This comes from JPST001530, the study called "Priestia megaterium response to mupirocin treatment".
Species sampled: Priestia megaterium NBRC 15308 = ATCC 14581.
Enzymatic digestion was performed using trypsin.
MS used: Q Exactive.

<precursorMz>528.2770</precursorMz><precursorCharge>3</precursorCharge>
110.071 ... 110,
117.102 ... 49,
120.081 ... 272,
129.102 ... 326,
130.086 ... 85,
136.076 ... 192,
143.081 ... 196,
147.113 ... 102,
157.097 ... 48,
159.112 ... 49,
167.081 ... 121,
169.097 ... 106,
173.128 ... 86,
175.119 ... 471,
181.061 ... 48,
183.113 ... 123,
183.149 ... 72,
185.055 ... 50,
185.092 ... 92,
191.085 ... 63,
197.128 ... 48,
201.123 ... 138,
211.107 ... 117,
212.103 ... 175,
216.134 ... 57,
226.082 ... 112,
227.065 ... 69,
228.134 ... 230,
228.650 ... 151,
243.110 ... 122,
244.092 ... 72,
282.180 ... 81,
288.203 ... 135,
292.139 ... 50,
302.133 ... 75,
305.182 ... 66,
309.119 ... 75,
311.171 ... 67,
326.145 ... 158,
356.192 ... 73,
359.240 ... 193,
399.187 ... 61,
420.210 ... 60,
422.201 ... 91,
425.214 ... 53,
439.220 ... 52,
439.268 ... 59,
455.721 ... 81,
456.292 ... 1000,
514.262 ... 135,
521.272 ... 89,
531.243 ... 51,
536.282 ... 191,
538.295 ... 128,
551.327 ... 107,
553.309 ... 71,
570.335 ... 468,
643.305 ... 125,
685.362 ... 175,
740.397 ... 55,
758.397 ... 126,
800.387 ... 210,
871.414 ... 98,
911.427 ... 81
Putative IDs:
  LNQTVVQDDNPAIR	0.99
Modified residues: none
Theoretical neutral mass: 1581.8111 Da
Error: -1.2 ppm
Intensity explained: 55%
Bond coverage: 10 of 13
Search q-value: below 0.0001
Protein: Large ribosomal subunit protein uL30 (rpmD, A0A0B6AME8)
Organism: Priestia megaterium
Neutral mass: 1581.809 Da
Identified fragments:
456.292 y4
175.119 y1
570.335 y5
228.134 b2
800.387 y7
359.240 y3
212.103 internal-NP
685.362 y6
228.650 y4++
201.123 internal-TV
288.203 y2
514.262 y9++
538.295 b5-H2O
183.113 internal-TV-H2O
243.110 internal-NQ
211.107 b2-NH3
169.097 internal-PA
173.128 internal-TV-CO
282.180 internal-PAI
911.427 y8-NH3
455.721 y8-H2O++
356.192 b3
244.092 internal-QD
553.309 y5-NH3
439.268 y4-NH3